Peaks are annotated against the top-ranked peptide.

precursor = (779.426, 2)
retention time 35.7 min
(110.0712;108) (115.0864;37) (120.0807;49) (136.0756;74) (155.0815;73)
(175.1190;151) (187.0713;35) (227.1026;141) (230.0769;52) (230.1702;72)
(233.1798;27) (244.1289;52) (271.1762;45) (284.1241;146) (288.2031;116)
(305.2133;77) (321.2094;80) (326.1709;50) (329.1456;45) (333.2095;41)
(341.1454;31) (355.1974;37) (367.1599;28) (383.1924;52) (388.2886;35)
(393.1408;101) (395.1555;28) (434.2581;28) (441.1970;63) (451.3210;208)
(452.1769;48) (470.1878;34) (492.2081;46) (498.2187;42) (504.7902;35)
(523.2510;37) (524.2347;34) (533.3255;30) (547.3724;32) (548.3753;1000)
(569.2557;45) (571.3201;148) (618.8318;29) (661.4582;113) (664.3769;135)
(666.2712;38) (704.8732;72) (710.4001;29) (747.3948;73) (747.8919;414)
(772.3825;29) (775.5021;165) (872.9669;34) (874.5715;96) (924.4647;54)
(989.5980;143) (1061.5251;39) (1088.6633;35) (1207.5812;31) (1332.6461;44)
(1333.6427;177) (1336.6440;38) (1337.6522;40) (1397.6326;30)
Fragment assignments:
187.0713 → b2
284.1241 → EGP internal
305.2133 → intact tag
326.1709 → PEV internal
329.1456 → DVN internal
341.1454 → b4
383.1924 → GPEV internal
441.1970 → PEVD internal
451.3210 → y1
452.1769 → b5-H2O
470.1878 → b5
548.3753 → y2
569.2557 → b6
661.4582 → y3
666.2712 → b7-H2O
775.5021 → y4
874.5715 → y5
989.5980 → y6
1088.6633 → y7
Ranked matches: {"GEGPEVDVNLPK[+304.2071]": "99%"}
Mods: a TMTpro tag on K12
Elemental formula: C62[13C]7H113N15[15N]2O23
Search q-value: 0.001
Species: Mus musculus
Observed mass: 1556.837 Da
Order not shown by the fragments: G1-E2, G3-P4

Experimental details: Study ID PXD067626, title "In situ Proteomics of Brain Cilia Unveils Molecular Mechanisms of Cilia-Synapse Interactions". Organism of origin: Mus musculus. Sample conditions: extract: streptavidin-enriched biotinylated proteins; fraction: fraction 2. The protein sample was treated with trypsin for digestion. Fragmentation | HCD.